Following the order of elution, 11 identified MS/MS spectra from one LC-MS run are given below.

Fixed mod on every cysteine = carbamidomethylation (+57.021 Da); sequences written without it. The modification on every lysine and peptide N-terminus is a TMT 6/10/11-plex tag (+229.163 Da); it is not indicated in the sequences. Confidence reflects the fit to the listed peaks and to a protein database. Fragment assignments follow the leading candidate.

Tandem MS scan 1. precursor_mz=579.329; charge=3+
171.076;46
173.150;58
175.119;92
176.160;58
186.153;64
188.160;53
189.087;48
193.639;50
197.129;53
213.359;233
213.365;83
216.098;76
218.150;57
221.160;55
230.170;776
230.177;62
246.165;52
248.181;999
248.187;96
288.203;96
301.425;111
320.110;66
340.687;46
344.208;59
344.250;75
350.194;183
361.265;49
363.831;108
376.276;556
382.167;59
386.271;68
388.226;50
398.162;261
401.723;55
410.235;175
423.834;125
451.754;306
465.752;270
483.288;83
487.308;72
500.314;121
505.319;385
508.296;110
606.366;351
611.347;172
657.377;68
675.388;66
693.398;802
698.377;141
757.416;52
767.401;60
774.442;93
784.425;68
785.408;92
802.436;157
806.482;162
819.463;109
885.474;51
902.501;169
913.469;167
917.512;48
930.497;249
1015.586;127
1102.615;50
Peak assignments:
* 171.076 = internal-ST-H2O
* 189.087 = internal-ST
* 193.639 = b1++
* 216.098 = internal-QS
* 230.170 = whole tag
* 376.276 = y1+
* 386.271 = b1+
* 401.723 = b5++
* 465.752 = b6++
* 483.288 = b2-NH3+
* 487.308 = y2-H2O+
* 500.314 = b2+
* 505.319 = y2+
* 606.366 = y3+
* 611.347 = b3-NH3+
* 675.388 = y4-H2O+
* 693.398 = y4+
* 698.377 = b4-NH3+
* 774.442 = a5+
* 784.425 = b5-H2O+
* 785.408 = b5-NH3+
* 802.436 = b5+
* 806.482 = y5+
* 902.501 = a6+
* 913.469 = b6-NH3+
* 917.512 = y6-NH3+
* 930.497 = b6+
Assignment: RNQSSQISTEK, near certain
Modified residues: only the fixed ones; Calculated monoisotopic mass: 1734.9630 Da; Matched intensity: 55%; Protein: Rho-associated protein kinase 2 (Rock2, P70336); Neutral mass: 1734.965 Da

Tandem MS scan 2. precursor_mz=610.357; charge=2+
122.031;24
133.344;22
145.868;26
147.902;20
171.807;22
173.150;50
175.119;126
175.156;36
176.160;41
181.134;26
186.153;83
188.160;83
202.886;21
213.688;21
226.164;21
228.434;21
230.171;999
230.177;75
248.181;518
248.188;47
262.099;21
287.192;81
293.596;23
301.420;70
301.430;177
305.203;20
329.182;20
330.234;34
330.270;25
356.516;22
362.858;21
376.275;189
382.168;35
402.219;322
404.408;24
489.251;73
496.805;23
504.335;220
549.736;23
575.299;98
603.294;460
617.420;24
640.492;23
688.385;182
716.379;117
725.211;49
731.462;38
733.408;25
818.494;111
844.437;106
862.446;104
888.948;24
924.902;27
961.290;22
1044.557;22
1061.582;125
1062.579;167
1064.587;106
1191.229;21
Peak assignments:
* 230.171 = whole tag
* 287.192 = b1+
* 376.275 = y1+
* 402.219 = b2+
* 489.251 = b3+
* 504.335 = y2+
* 575.299 = a4+
* 603.294 = b4+
* 617.420 = y3+
* 688.385 = a5+
* 716.379 = b5+
* 731.462 = y4+
* 818.494 = y5+
* 844.437 = b6+
Assignment: GDSNIQK, near certain
Modified residues: only the fixed ones; Calculated monoisotopic mass: 1218.6974 Da; Matched intensity: 54%; Protein: Tyrosine-protein phosphatase non-receptor type 2 (Ptpn2, Q06180); Neutral mass: 1218.699 Da

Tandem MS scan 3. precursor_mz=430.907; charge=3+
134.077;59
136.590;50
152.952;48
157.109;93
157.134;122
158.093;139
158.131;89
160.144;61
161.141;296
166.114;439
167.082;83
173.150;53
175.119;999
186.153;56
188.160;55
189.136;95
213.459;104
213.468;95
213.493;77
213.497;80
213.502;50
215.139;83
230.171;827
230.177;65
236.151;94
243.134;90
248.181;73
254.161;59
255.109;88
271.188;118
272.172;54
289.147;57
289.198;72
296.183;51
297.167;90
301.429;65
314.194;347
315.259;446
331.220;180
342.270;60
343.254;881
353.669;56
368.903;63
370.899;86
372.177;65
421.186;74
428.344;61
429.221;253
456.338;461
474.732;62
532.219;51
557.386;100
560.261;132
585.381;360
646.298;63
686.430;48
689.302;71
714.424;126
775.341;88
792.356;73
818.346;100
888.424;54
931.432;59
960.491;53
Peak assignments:
* 157.109 = y1-H2O+
* 158.093 = y1-NH3+
* 166.114 = y2++
* 175.119 = y1+
* 215.139 = internal-IE-CO
* 230.171 = whole tag
* 243.134 = internal-IE
* 289.147 = y4++
* 314.194 = y2-NH3+
* 315.259 = a1+
* 331.220 = y2+
* 343.254 = b1+
* 353.669 = y5++
* 372.177 = internal-IEE
* 428.344 = a2+
* 429.221 = y3-NH3+
* 456.338 = b2+
* 474.732 = y7++
* 532.219 = internal-EMDR
* 557.386 = a3+
* 560.261 = y4-NH3+
* 585.381 = b3+
* 686.430 = a4+
* 689.302 = y5-NH3+
* 714.424 = b4+
* 818.346 = y6-NH3+
* 931.432 = y7-NH3+
* 960.491 = b6+
Assignment: IIEEMDRR, near certain
Modified residues: only the fixed ones; Calculated monoisotopic mass: 1289.6965 Da; Matched intensity: 70%; Protein: Glutamate receptor 3 (Gria3, Q9Z2W9); Neutral mass: 1289.699 Da

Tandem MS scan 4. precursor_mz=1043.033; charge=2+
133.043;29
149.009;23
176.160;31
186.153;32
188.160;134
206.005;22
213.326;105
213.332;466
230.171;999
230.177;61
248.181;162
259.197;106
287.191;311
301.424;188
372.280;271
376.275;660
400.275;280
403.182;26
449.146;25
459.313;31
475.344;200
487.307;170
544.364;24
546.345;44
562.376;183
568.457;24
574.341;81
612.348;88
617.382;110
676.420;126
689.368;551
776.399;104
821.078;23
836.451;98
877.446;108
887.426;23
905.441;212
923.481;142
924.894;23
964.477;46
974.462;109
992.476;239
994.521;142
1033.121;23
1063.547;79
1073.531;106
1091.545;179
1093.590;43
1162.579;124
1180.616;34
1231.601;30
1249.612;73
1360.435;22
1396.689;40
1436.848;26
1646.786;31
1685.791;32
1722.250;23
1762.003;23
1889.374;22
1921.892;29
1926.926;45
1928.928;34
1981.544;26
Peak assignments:
* 133.043 = Imm-C(cam)
* 230.171 = whole tag
* 259.197 = a1+
* 287.191 = b1+
* 372.280 = a2+
* 376.275 = y1+
* 400.275 = b2+
* 403.182 = internal-ISSD
* 449.146 = internal-SCNS
* 459.313 = a3+
* 475.344 = y2+
* 487.307 = b3+
* 544.364 = y3-H2O+
* 546.345 = a4+
* 562.376 = y3+
* 574.341 = b4+
* 676.420 = y4+
* 689.368 = b5+
* 776.399 = b6+
* 836.451 = y5+
* 877.446 = a7+
* 887.426 = b7-H2O+
* 905.441 = b7+
* 923.481 = y6+
* 964.477 = a8+
* 974.462 = b8-H2O+
* 992.476 = b8+
* 994.521 = y7+
* 1063.547 = a9+
* 1073.531 = b9-H2O+
* 1091.545 = b9+
* 1093.590 = y8+
* 1162.579 = b10+
* 1180.616 = y9+
* 1231.601 = b11-H2O+
* 1249.612 = b11+
* 1396.689 = y11+
* 1685.791 = y14+
Assignment: GISSDSESVASCNSVK, near certain
Modified residues: only the fixed ones; Calculated monoisotopic mass: 2084.0461 Da; Matched intensity: 77%; Protein: Neuron navigator 2 (Nav2, V9GXT3); Neutral mass: 2084.051 Da

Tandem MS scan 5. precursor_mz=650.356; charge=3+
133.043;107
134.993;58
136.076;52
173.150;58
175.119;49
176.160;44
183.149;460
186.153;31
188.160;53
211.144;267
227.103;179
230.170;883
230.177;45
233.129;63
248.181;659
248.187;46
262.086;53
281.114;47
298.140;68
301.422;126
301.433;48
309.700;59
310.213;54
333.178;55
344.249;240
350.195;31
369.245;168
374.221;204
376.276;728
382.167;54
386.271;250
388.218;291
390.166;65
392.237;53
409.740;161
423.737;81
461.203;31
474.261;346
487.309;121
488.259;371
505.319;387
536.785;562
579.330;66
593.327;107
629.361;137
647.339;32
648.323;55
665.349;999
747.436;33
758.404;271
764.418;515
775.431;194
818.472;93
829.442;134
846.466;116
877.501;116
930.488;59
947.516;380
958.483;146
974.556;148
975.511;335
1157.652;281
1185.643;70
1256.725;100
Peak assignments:
* 133.043 = Imm-C(cam)
* 136.076 = Imm-Y
* 183.149 = internal-PL-CO
* 211.144 = internal-PL
* 227.103 = internal-EP
* 230.170 = whole tag
* 298.140 = internal-AEP
* 310.213 = internal-PLV
* 333.178 = y3++
* 376.276 = y1+
* 386.271 = b1+
* 388.218 = b4++
* 390.166 = internal-PYE
* 423.737 = b5++
* 461.203 = internal-PYEA
* 487.309 = y2-H2O+
* 488.259 = b6++
* 505.319 = y2+
* 536.785 = b7++
* 593.327 = b8++
* 629.361 = b3-NH3+
* 647.339 = y3-H2O+
* 648.323 = y3-NH3+
* 665.349 = y3+
* 747.436 = a4+
* 758.404 = b4-NH3+
* 764.418 = y4+
* 775.431 = b4+
* 818.472 = a5+
* 829.442 = b5-NH3+
* 846.466 = b5+
* 877.501 = y5+
* 947.516 = a6+
* 958.483 = b6-NH3+
* 974.556 = y6+
* 975.511 = b6+
* 1157.652 = a8+
* 1185.643 = b8+
Assignment: RPYEAEPLVCEK, near certain
Modified residues: only the fixed ones; Calculated monoisotopic mass: 1948.0494 Da; Matched intensity: 76%; Protein: DBH-like monooxygenase protein 1 (Moxd1, Q9CXI3); Neutral mass: 1948.046 Da

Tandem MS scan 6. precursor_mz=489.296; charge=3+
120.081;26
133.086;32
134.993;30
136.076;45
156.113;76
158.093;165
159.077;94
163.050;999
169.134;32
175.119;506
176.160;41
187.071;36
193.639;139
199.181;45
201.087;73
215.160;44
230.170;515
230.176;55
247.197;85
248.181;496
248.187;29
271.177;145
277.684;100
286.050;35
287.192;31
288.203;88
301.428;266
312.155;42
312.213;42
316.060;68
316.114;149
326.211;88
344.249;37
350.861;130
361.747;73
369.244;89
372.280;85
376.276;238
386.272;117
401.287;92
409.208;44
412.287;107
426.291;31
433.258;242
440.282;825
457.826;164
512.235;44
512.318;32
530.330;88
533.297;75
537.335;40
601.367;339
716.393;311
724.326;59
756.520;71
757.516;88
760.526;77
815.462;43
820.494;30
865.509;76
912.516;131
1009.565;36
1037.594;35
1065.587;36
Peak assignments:
* 158.093 = y1-NH3+
* 159.077 = internal-DA-CO
* 175.119 = y1+
* 187.071 = internal-DA
* 193.639 = b1++
* 201.087 = internal-AE
* 230.170 = whole tag
* 271.177 = y2-NH3+
* 277.684 = b3++
* 288.203 = y2+
* 312.155 = internal-PVD
* 316.114 = internal-DAE
* 326.211 = b4++
* 386.272 = b1+
* 401.287 = y3+
* 409.208 = internal-PPVD
* 433.258 = b6++
* 440.282 = b2-NH3+
* 512.235 = internal-PVDAE
* 512.318 = y4-H2O+
* 530.330 = y4+
* 533.297 = b8++
* 537.335 = b3-NH3+
* 601.367 = y5+
* 716.393 = y6+
* 815.462 = y7+
* 865.509 = b6+
* 912.516 = y8+
* 1009.565 = y9+
* 1037.594 = a8+
* 1065.587 = b8+
Assignment: RAPPVDAEILR, near certain
Modified residues: only the fixed ones; Calculated monoisotopic mass: 1464.8616 Da; Matched intensity: 56%; Protein: PAN2-PAN3 deadenylation complex catalytic subunit Pan2 (Pan2, Q8BGF7); Neutral mass: 1464.866 Da

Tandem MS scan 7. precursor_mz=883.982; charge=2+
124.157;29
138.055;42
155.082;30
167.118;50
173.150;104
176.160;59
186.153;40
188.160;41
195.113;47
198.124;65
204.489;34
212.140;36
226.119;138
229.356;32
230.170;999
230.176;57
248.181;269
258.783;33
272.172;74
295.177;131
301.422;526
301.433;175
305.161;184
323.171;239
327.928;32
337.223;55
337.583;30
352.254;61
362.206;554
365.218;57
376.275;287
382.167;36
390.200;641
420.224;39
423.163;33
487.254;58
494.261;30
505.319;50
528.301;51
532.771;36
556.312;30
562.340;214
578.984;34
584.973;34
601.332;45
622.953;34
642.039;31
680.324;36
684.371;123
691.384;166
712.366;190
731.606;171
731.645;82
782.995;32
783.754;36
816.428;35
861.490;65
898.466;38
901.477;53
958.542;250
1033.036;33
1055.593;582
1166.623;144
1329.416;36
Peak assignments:
* 155.082 = internal-PG
* 167.118 = internal-PP-CO
* 195.113 = internal-PP
* 198.124 = internal-PQ-CO
* 226.119 = internal-PQ
* 230.170 = whole tag
* 323.171 = internal-PPQ
* 362.206 = a1+
* 365.218 = internal-PPGI
* 376.275 = y1+
* 390.200 = b1+
* 420.224 = internal-PPQP
* 487.254 = b2+
* 494.261 = internal-PPGIE
* 505.319 = y2+
* 528.301 = y8++
* 556.312 = a3+
* 562.340 = y3+
* 684.371 = a4+
* 691.384 = y4+
* 712.366 = b4+
* 861.490 = y6+
* 958.542 = y7+
* 1055.593 = y8+
* 1166.623 = y9-NH3+
Assignment: CPPQPPGIEGEK, near certain
Modified residues: only the fixed ones; Calculated monoisotopic mass: 1765.9439 Da; Matched intensity: 64%; Protein: Microtubule-associated serine/threonine-protein kinase 4 (Mast4, Q811L6); Neutral mass: 1765.949 Da

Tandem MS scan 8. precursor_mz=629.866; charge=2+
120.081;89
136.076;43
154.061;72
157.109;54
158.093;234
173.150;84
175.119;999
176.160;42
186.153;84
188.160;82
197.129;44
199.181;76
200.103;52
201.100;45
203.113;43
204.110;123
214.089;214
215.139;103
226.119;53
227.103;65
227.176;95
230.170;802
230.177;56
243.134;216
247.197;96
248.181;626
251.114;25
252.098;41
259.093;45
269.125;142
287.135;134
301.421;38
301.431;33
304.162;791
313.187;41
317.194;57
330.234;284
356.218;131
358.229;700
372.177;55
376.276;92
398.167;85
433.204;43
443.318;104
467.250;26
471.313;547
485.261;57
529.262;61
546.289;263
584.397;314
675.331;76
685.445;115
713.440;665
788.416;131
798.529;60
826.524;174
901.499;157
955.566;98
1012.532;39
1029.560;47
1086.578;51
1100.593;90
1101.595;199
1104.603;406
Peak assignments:
* 157.109 = y1-H2O+
* 158.093 = y1-NH3+
* 175.119 = y1+
* 199.181 = internal-IL-CO
* 215.139 = internal-LE-CO
* 227.176 = internal-IL
* 230.170 = whole tag
* 243.134 = internal-LE
* 259.093 = internal-EE
* 287.135 = y2-NH3+
* 304.162 = y2+
* 330.234 = a1+
* 356.218 = internal-ILE
* 358.229 = b1+
* 372.177 = internal-ELE
* 433.204 = y3+
* 443.318 = a2+
* 471.313 = b2+
* 485.261 = internal-LELE
* 529.262 = y4-NH3+
* 546.289 = y4+
* 584.397 = b3+
* 675.331 = y5+
* 685.445 = a4+
* 713.440 = b4+
* 788.416 = y6+
* 798.529 = a5+
* 826.524 = b5+
* 901.499 = y7+
* 955.566 = b6+
Assignment: QILELEER, near certain
Modified residues: only the fixed ones; Calculated monoisotopic mass: 1257.7132 Da; Matched intensity: 70%; Protein: Alpha-internexin (Ina, P46660); Neutral mass: 1257.717 Da

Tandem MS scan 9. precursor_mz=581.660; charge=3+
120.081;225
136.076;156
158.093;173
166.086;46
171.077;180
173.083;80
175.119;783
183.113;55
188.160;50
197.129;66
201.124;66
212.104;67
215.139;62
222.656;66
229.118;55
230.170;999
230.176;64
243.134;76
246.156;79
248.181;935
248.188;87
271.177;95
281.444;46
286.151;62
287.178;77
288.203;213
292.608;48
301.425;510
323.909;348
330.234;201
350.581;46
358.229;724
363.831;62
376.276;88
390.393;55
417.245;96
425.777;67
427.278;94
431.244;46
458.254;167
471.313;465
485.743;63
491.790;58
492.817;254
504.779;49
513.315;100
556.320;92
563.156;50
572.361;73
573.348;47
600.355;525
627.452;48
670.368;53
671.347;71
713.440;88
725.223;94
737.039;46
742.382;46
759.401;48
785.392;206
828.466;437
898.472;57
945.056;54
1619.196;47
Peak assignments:
* 158.093 = y1-NH3+
* 175.119 = y1+
* 201.124 = internal-LD-CO
* 215.139 = internal-LE-CO
* 222.656 = y3++
* 229.118 = internal-LD
* 230.170 = whole tag
* 243.134 = internal-LE
* 271.177 = y2-NH3+
* 286.151 = internal-ER
* 287.178 = y4++
* 288.203 = y2+
* 330.234 = a1+
* 358.229 = b1+
* 427.278 = y3-NH3+
* 458.254 = y7++
* 471.313 = b2+
* 556.320 = y4-NH3+
* 572.361 = a3+
* 573.348 = y4+
* 600.355 = b3+
* 670.368 = y5-H2O+
* 671.347 = y5-NH3+
* 713.440 = b4+
* 785.392 = y6-NH3+
* 828.466 = b5+
* 898.472 = y7-NH3+
Assignment: QLELDLNDERLR, near certain
Modified residues: only the fixed ones; Calculated monoisotopic mass: 1741.9526 Da; Matched intensity: 57%; Protein: Unconventional myosin-Va (Myo5a, Q99104); Neutral mass: 1741.958 Da

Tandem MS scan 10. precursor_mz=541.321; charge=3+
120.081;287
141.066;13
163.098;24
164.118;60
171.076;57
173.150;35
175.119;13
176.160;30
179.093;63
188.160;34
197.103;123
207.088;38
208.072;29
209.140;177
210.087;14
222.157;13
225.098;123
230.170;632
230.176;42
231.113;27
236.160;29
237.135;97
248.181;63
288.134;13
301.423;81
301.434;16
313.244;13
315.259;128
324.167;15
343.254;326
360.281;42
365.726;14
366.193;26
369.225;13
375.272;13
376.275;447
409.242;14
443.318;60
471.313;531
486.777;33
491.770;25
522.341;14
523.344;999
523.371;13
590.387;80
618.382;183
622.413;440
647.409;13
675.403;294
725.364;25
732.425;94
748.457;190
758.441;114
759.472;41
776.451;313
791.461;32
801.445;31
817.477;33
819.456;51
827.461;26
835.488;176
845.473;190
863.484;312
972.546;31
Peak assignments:
* 120.081 = Imm-F
* 197.103 = internal-SH-CO
* 207.088 = internal-SH-H2O
* 209.140 = internal-HV-CO
* 225.098 = internal-SH
* 230.170 = whole tag
* 237.135 = internal-HV
* 315.259 = a1+
* 324.167 = internal-SHV
* 343.254 = b1+
* 376.275 = y1+
* 443.318 = a2+
* 471.313 = b2+
* 491.770 = b7-H2O++
* 523.344 = y2+
* 590.387 = a3+
* 618.382 = b3+
* 622.413 = y3+
* 647.409 = a4+
* 675.403 = b4+
* 748.457 = a5+
* 758.441 = b5-H2O+
* 759.472 = y4+
* 776.451 = b5+
* 835.488 = a6+
* 845.473 = b6-H2O+
* 863.484 = b6+
Assignment: LQFGTSHVFK, near certain
Modified residues: only the fixed ones; Calculated monoisotopic mass: 1620.9394 Da; Matched intensity: 84%; Protein: Afadin (Afdn, Q9QZQ1); Neutral mass: 1620.941 Da

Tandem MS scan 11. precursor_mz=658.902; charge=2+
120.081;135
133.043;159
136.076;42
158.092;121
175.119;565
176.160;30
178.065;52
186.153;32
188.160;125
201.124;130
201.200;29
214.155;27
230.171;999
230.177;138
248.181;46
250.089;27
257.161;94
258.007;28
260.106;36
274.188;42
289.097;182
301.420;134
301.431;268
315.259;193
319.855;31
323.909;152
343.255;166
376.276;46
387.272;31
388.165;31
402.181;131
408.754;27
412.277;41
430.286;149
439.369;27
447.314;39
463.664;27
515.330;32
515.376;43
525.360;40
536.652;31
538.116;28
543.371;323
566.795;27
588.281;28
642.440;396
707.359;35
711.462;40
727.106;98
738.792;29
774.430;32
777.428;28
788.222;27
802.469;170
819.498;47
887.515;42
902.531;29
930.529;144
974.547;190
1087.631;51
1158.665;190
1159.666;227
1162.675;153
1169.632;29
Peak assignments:
* 133.043 = Imm-C(cam)
* 158.092 = y1-NH3+
* 175.119 = y1+
* 201.124 = internal-SL
* 230.171 = whole tag
* 257.161 = y2-NH3+
* 260.106 = internal-VC
* 274.188 = y2+
* 289.097 = internal-CQ
* 315.259 = a1+
* 343.255 = b1+
* 387.272 = y3+
* 388.165 = internal-VCQ
* 402.181 = internal-CQI
* 412.277 = b2-H2O+
* 430.286 = b2+
* 515.330 = y4+
* 515.376 = a3+
* 525.360 = b3-H2O+
* 543.371 = b3+
* 642.440 = b4+
* 774.430 = y6+
* 802.469 = b5+
* 887.515 = y7+
* 902.531 = a6+
* 930.529 = b6+
* 974.547 = y8+
Assignment: ISLVCQIVR, near certain
Modified residues: only the fixed ones; Calculated monoisotopic mass: 1315.7849 Da; Matched intensity: 64%; Protein: Dedicator of cytokinesis protein 5 (Dock5, B2RY04); Neutral mass: 1315.789 Da

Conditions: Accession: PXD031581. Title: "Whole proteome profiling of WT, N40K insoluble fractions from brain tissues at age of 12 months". Species: Mus musculus. Recorded for this sample: run type: fraction series; material: hippocampus; time: 12 months of age; extract: RIPA-insoluble fraction (8 M urea, 2% SDS); tmt mix: wild type and N40K transgenic; fraction: 35. Enzyme used for proteolysis: trypsin. Measured on Q Exactive HF (HCD).